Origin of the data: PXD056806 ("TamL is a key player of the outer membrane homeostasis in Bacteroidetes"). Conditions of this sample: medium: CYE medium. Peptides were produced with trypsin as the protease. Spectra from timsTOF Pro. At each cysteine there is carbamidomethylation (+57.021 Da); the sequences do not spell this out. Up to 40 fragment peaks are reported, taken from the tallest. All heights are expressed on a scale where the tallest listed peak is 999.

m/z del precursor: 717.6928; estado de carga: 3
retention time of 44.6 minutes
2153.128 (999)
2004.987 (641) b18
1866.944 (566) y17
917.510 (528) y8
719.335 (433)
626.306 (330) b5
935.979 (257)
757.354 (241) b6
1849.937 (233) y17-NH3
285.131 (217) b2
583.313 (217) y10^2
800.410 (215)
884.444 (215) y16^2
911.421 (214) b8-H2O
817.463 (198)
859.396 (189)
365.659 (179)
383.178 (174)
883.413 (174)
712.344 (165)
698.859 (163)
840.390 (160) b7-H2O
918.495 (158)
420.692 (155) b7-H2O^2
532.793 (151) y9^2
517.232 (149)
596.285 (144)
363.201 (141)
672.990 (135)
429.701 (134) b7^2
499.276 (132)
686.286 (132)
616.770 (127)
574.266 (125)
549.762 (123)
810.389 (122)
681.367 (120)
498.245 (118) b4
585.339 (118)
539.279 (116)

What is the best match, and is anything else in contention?
1) FHVNQMTAGTFTGNKEQLK (0.99)

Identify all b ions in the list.
b2, b4, b5, b6, b7 and b18.